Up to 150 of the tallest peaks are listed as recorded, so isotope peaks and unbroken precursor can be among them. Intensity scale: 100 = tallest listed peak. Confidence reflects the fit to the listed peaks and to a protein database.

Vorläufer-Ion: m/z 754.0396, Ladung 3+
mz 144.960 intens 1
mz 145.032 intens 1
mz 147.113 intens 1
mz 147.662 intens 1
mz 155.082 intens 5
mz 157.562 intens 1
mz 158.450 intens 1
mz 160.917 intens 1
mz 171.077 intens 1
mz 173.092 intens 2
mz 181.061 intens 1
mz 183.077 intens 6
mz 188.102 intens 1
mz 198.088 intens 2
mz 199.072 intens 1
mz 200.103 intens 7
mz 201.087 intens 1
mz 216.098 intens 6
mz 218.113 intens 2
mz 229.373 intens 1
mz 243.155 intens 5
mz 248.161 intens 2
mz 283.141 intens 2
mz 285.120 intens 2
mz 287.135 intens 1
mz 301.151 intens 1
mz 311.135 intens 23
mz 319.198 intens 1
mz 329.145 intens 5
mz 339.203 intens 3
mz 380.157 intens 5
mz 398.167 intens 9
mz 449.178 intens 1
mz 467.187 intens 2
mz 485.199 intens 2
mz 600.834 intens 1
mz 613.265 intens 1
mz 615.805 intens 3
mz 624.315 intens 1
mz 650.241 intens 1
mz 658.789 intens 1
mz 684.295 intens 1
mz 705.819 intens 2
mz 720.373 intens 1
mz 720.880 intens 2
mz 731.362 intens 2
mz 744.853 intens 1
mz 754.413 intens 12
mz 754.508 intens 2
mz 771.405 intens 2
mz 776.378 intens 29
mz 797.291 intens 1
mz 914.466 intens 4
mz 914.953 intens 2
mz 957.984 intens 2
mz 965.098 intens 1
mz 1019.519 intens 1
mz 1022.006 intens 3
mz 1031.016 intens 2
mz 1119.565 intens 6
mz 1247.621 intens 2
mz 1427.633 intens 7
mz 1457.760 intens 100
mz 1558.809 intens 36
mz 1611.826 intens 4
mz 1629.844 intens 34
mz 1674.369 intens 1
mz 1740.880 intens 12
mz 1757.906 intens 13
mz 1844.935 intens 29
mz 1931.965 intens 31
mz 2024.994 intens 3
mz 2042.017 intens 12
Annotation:
* 147.113 = y1+
* 248.161 = y2+
* 319.198 = y3+
* 776.378 = y8+
* 1119.565 = y11+
* 1247.621 = y12+
* 624.315 = y12++
* 1457.760 = y14+
* 1558.809 = y15+
* 1629.844 = y16+
* 1757.906 = y17+
* 1844.935 = y18+
* 1931.965 = y19+
* 201.087 = b2+
* 329.145 = b3+
* 615.805 = y12-NH3++
* 720.373 = y14-H2O++
* 1611.826 = y16-H2O+
* 1740.880 = y17-NH3+
* 914.466 = y18-NH3++
* 2042.017 = y20-H2O+
* 1022.006 = y20-NH3++
* 183.077 = b2-H2O+
* 311.135 = b3-H2O+
* 398.167 = b4-H2O+
* 485.199 = b5-H2O+
* 684.295 = b7-H2O+
* 173.092 = a2+
* 301.151 = a3+
* 155.082 = internal PG
* 188.102 = internal QS-CO
* 198.088 = internal QS-H2O
* 200.103 = internal AQ
* 216.098 = internal QS
* 287.135 = internal AQS
* 339.203 = internal PLQ
Plausible peptides: {"EAQSSQATPLQTNKPGSSEATK": "99%"}
Theoretical neutral mass: 2259.0979 Da
Error: -0.4 ppm
Share of listed intensity explained: 84%
Bond coverage: 13 of 21
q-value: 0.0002
Protein's organism: Mus musculus
Stretches of unproven order: E1-A2, P9-L10, T12-K14, P15-E19

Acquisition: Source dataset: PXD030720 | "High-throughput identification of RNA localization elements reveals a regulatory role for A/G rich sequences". Sample source (organism): Mus musculus. Sample details: material: RNA pull-down eluate from differentiated neuronal cell lysate; extract: desthiobiotinylated RNA affinity purification. The enzyme used for digestion was trypsin. Spectrometer: Q Exactive HF. Peaks come from MaxQuant's processed lists, in which most multiply charged fragments are given as 1+.